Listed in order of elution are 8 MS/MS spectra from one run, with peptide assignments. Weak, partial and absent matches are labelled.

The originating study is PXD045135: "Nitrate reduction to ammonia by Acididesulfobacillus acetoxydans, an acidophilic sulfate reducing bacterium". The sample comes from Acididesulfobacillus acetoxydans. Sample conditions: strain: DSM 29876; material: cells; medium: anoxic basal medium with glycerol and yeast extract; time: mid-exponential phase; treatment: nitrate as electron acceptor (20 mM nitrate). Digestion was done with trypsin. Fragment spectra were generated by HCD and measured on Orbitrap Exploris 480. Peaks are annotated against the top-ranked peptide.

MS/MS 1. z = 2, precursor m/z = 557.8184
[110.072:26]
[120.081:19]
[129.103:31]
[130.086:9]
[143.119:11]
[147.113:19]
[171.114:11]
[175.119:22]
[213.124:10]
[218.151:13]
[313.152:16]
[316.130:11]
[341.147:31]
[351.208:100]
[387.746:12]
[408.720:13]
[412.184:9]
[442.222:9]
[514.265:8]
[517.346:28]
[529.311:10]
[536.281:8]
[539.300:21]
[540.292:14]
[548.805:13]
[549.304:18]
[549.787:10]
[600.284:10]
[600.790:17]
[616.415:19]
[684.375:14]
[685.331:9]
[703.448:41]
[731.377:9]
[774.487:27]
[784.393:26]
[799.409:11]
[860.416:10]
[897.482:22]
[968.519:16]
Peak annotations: 147.113 y1 +K; 218.151 y2 +A; 685.331 b6; 784.393 b7 +V; 897.482 b8 +L; 968.519 b9 +A; 129.103 y1-H2O; 130.086 y1-NH3; 548.805 p-H2O²⁺; 549.304 p-NH3²⁺
Potential peptides:
1. DVERGQVLAK: medium

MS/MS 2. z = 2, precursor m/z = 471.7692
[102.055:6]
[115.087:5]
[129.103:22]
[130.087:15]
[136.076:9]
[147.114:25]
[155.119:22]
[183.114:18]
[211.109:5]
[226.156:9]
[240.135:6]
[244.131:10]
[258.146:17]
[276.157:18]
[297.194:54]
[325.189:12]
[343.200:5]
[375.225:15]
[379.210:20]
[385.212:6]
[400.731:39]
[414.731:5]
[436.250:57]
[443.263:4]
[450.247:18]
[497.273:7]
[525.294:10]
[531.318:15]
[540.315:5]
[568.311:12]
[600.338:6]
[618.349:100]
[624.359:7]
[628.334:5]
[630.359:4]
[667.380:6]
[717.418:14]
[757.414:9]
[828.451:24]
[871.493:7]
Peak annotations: 147.114 y1 +K; 276.157 y2 +E; 375.225 y3 +V; 531.318 y5 +GV; 618.349 y6 +S; 717.418 y7 +V; 400.731 y8²⁺ +T[-18.0106]; 871.493 y9 +A; 436.250 y9²⁺; 325.189 b4; 568.311 b7 +SGV; 667.380 b8 +V; 129.103 y1-H2O; 130.087 y1-NH3; 258.146 y2-H2O; 600.338 y6-H2O; 115.087 a2; 297.194 a4; 540.315 a7; 155.119 int. T[-18.0106]V-CO; 183.114 int. T[-18.0106]V; 244.131 int. VSG; 343.200 int. VSGV; 385.212 int. GVVE; 102.055 immonium E
Potential peptides:
1. AAT[-18.0106]VSGVVEK: fairly high
Mods: dehydration on T3
Formula: C41H71N11O14
Protein: Heme-binding protein A (DEACI_2838, A0A8S0Y3K4)
Organism: Acididesulfobacillus acetoxydans
Order taken from the database: G6-V7

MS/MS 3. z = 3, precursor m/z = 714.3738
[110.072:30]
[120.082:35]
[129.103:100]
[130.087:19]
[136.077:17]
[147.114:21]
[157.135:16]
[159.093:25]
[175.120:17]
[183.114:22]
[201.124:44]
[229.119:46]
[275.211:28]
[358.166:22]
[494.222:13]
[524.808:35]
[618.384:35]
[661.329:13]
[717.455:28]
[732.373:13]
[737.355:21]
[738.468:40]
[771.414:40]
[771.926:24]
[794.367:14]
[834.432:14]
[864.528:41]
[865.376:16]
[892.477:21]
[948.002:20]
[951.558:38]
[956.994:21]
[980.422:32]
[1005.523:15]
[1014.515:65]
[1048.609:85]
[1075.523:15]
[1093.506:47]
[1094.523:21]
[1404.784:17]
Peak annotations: 147.114 y1 +K; 275.211 y2 +K; 618.384 y5 +TEI; 717.455 y6 +V; 864.528 y7 +F; 951.558 y8 +S; 1048.609 y9 +P; 524.808 y9²⁺; 771.414 y13²⁺; 892.477 y15²⁺ +LE; 956.994 y16²⁺ +E; 1014.515 y17²⁺ +D; 229.119 b2 +LD; 358.166 b3 +E; 737.355 b6 +LEH; 794.367 b7 +G; 1093.506 b9 +PW[+15.9949]; 129.103 y1-H2O; 130.087 y1-NH3; 948.002 y16-H2O²⁺; 201.124 a2; 110.072 immonium H; 120.082 immonium F; 159.093 immonium W
Potential peptides:
1. LDELEHGPW[+15.9949]PSFVTEIKK: medium
2. LDELEHGP[+15.9949]WPSFVTEIKK: very low

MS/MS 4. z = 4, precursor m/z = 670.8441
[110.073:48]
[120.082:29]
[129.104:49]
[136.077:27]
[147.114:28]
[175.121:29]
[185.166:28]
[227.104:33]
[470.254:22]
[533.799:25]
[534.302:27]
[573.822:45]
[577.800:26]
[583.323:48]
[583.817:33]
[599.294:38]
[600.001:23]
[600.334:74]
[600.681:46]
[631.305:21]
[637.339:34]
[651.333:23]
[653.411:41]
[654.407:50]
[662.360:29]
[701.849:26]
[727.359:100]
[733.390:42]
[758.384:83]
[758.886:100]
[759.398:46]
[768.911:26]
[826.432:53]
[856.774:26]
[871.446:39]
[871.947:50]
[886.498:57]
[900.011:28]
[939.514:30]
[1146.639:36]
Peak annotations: 175.121 y1 +R; 470.254 y4 +SHA; 599.294 y5 +E; 727.359 y6 +Q; 826.432 y7 +V; 939.514 y8 +L; 577.800 b11²⁺; 651.333 b12²⁺ +F; 758.384 b14²⁺ +VD; 871.446 b16²⁺ +PE; 110.073 immonium H; 120.082 immonium F; 758.886 b14²⁺ 13C; 871.947 b16²⁺ 13C
Potential peptides:
1. IGAGHLH[+15.9949]PHFAFVDPELVQESHAR: very low
2. IGAGHLHPH[+15.9949]FAFVDPELVQESHAR: very low
3. IGAGH[+15.9949]LHPHFAFVDPELVQESHAR: very low

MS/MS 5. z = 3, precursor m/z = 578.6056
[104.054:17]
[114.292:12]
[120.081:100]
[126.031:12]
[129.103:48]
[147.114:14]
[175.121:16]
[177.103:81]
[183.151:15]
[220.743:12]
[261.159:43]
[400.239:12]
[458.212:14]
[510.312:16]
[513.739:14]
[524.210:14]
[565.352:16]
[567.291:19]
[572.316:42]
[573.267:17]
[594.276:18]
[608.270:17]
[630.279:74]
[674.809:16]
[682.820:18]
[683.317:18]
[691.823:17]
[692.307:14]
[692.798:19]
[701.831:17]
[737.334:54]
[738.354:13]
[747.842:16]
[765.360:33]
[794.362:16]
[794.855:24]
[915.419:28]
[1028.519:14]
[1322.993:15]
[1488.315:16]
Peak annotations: 147.114 y1 +K; 261.159 y2 +N; 691.823 y12²⁺; 765.360 y13²⁺ +F; 129.103 y1-H2O; 682.820 y12-H2O²⁺; 683.317 y12-NH3²⁺; 177.103 a2; 458.212 int. MQPT; 104.054 immonium M; 120.081 immonium F
Potential peptides:
1. GFFMQPTILADVDNK with a calcium ion in place of two protons (+37.947 Da) (unlocalised): low

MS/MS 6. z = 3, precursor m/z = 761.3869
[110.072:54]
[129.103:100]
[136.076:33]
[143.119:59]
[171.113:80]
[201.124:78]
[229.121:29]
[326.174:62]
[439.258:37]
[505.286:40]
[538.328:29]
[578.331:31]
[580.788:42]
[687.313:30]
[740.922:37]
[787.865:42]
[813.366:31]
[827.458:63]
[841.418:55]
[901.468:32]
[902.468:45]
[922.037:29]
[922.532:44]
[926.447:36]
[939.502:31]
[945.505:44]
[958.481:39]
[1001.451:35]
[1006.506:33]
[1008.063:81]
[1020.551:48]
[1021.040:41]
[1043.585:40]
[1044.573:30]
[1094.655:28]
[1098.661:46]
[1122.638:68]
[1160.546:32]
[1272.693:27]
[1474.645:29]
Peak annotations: 687.313 y12²⁺; 1474.645 y13 +T; 171.113 b2 +GI; 143.119 a2; 110.072 immonium H
Potential peptides:
1. GIVPDLLVTLDGSPM[+15.9949]NAEHMR at M+1: very low
2. GIVPDLLVTLDGSPMNAEHM[+15.9949]R at M+1: very low

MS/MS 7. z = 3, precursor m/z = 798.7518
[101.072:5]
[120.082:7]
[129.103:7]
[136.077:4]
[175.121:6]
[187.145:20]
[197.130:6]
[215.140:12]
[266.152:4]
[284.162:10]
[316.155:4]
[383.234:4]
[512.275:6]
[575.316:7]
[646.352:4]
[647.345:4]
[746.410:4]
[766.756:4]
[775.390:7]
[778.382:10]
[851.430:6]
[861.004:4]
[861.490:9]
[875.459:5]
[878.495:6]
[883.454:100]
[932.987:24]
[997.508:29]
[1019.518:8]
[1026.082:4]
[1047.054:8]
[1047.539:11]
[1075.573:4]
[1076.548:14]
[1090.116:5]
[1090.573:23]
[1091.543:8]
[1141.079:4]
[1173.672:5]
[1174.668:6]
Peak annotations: none
Potential peptides: unassigned

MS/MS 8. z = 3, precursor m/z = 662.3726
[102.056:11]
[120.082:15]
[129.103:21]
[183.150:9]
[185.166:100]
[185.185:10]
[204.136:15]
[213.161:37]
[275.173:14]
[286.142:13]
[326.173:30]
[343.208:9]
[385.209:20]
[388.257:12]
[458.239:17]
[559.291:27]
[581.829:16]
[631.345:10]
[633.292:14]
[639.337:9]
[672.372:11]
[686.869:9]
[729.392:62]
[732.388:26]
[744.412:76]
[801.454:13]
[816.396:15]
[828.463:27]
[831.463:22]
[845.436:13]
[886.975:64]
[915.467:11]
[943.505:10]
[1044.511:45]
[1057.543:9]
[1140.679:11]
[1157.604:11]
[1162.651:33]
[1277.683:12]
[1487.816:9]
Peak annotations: 204.136 y2 +GK; 275.173 y3 +A; 388.257 y4 +L; 631.345 y6 +QD; 732.388 y7 +T; 831.463 y8 +V; 1140.679 y11 +PLV; 1277.683 y12 +D[+21.9819]; 639.337 y12²⁺; 1487.816 y14 +PL; 744.412 y14²⁺; 886.975 y17²⁺ +GDI; 213.161 b2 +VI; 385.209 b4 +GD; 845.436 b8; 129.103 y1-H2O; 686.869 y13-H2O²⁺; 185.166 a2; 286.142 int. IGD; 326.173 int. DIP
Potential peptides:
1. VIGDIPLDPLVVTQDLAGK, carrying a sodium ion in place of a proton (+21.982 Da) at an undetermined site: fairly high
Protein: CobQ/CobB/MinD/ParA nucleotide binding domain protein (DEACI_0223, A0A8S0X144)
Organism: Acididesulfobacillus acetoxydans